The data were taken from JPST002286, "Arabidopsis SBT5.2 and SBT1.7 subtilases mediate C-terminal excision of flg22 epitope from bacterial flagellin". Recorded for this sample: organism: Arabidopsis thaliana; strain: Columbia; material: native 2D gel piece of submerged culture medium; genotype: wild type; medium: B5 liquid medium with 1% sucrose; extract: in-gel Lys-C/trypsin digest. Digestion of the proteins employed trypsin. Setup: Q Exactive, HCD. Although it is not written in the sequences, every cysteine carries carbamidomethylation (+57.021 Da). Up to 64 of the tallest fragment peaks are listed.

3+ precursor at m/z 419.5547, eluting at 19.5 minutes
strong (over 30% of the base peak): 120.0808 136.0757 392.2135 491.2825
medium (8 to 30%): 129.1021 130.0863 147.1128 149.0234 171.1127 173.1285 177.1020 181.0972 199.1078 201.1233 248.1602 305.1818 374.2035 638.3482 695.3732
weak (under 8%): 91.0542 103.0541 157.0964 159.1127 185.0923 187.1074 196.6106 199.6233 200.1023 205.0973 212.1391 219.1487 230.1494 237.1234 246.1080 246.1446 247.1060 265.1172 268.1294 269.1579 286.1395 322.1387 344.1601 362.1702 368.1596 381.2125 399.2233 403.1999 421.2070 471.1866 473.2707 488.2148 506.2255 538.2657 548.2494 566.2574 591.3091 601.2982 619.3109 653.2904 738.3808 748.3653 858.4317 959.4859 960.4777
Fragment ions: 147.1128 (y1+ +K); 248.1602 (y2+ +T); 305.1818 (y3+ +G); 392.2135 (y4+ +S); 196.6106 (y4++); 491.2825 (y5+ +V); 246.1446 (y5++); 638.3482 (y6+ +F); 695.3732 (y7+ +G); 858.4317 (y8+ +Y); 959.4859 (y9+ +T); 201.1233 (b2+ +IS); 399.2233 (b4+ +PT); 619.3109 (b6+ +YG); 129.1021 (y1-H2O+); 130.0863 (y1-NH3+); 230.1494 (y2-H2O+); 374.2035 (y4-H2O+); 473.2707 (y5-H2O+); 421.2070 (y8-NH3++); 381.2125 (b4-H2O+); 601.2982 (b6-H2O+); 748.3653 (b7-H2O+); 173.1285 (a2+); 591.3091 (a6+); 157.0964 (int(SP-CO)); 159.1127 (int(VS-CO)); 171.1127 (int(PT-CO)); 177.1020 (int(GF-CO)); 181.0972 (int(PT-H2O)); 185.0923 (int(SP)); 187.1074 (int(VS)); 199.1078 (int(PT)); 205.0973 (int(GF)); 237.1234 (int(TY-CO)); 246.1080 (int(SGT)); 247.1060 (int(TY-H2O)); 265.1172 (int(TY)); 268.1294 (int(SPT-H2O)); 286.1395 (int(SPT)); 322.1387 (int(TYG)); 344.1601 (int(PTY-H2O)); 362.1702 (int(PTY)); 368.1596 (int(YGF)); 566.2574 (int(PTYGF)); 120.0808 (Imm-F); 136.0757 (Imm-Y)
Suggested sequence: ISPTYGFVSGTK - 0.99
Calculated monoisotopic mass: 1255.6449 Da
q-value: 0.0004
Measured neutral mass: 1255.642 Da